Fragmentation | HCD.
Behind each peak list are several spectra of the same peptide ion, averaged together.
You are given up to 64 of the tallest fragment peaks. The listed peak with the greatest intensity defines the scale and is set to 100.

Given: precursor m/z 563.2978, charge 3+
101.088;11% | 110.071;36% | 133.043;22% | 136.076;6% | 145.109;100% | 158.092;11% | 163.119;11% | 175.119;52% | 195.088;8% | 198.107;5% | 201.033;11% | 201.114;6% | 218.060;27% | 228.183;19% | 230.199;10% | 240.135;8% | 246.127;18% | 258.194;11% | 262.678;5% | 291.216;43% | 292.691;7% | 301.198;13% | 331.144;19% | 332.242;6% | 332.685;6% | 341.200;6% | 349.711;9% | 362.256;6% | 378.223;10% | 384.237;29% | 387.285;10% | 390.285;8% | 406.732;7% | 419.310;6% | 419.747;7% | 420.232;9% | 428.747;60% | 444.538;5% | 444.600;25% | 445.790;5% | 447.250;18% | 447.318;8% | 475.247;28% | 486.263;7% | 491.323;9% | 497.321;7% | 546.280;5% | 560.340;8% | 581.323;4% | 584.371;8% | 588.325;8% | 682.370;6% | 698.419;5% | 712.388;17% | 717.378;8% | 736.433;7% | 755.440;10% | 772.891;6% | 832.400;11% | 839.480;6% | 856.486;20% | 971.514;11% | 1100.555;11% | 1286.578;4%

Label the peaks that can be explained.
175.12  y1 +R
447.32  y2 +K[iTRAQ4plex]
584.37  y3 +H
292.69  y3^2+
698.42  y4 +N
349.71  y4^2+
755.44  y5 +G
378.22  y5^2+
856.49  y6 +T
428.75  y6^2+
971.51  y7 +D
486.26  y7^2+
1100.56  y8 +E
258.19  b1 +[iTRAQ4plex]-L
475.25  b3 +GC[Carbamidomethyl]
588.33  b4 +I
717.38  b5 +E
832.40  b6 +D
158.09  y1-NH3
341.20  y4-NH3^2+
419.75  y6-H2O^2+
420.23  y6-NH3^2+
230.20  a1
447.25  a3
560.34  a4
218.06  int. GC[Carbamidomethyl]
331.14  int. GC[Carbamidomethyl]I
581.32  int. GNHK[iTRAQ4plex]
110.07  imm(H)
133.04  imm(C(cam))
145.11  whole tag

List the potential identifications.
[iTRAQ4plex]-LGC[Carbamidomethyl]IEDTGNHK[iTRAQ4plex]R
Est. probability: 0.99

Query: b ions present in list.
b1, b3, b4, b5 and b6.

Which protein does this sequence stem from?
Heat shock protein 90-5, chloroplastic (HSP90-5, Q9SIF2), residues 490 to 501.